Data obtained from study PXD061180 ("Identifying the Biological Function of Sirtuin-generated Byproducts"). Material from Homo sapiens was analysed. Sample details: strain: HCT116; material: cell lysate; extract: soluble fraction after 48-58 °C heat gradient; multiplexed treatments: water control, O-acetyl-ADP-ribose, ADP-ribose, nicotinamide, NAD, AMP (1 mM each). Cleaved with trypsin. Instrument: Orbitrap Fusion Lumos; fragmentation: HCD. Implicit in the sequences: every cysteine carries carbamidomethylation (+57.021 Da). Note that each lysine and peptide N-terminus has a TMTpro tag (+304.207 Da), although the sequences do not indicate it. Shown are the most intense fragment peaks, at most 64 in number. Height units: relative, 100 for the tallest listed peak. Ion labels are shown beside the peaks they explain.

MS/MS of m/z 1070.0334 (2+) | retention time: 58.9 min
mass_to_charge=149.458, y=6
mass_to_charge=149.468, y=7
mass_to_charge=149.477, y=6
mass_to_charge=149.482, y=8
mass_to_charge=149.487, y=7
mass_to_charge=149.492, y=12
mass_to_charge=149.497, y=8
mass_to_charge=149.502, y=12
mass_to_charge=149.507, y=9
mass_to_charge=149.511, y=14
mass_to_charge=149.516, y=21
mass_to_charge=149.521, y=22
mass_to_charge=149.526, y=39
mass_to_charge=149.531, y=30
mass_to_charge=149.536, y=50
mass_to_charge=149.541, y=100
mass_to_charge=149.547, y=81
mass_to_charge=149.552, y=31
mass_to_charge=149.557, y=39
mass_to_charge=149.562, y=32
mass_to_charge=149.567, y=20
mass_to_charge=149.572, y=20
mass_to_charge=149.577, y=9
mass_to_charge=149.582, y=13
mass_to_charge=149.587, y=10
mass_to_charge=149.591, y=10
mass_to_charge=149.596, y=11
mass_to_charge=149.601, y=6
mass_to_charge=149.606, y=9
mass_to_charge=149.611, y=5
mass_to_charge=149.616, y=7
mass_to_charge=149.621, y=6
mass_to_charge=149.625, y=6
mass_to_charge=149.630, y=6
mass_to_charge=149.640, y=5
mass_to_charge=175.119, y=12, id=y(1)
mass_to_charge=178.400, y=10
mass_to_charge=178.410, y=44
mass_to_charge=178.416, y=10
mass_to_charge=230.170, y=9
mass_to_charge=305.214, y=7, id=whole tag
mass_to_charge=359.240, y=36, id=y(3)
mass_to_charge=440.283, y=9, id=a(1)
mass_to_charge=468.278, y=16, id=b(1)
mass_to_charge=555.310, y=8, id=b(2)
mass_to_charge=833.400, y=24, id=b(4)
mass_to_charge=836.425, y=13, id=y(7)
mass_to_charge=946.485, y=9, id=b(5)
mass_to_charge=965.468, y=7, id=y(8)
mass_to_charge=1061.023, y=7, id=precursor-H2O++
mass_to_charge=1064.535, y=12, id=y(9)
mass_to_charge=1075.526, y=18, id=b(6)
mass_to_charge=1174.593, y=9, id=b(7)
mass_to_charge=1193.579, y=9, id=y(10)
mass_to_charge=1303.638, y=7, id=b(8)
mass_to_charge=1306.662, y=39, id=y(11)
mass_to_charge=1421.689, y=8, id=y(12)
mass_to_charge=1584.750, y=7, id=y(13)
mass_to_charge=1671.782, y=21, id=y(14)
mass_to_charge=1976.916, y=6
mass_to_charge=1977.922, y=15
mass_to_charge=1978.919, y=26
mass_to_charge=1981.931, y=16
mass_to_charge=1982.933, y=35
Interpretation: YSYDLEVEQAYDLAR 0.99
Modified residues: only the fixed ones; Theoretical neutral mass: 2138.0493 Da; Precursor error: +1.4 ppm; Cleavages seen: 10 of 14; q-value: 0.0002; Protein: Proteasome subunit beta type-5 (PSMB5, P28074); Residues: 202-216; Species: Homo sapiens; Observed mass: 2138.052 Da; Termini: one end was not made by the enzyme; Order not shown by the fragments: Q9-D12, L13-A14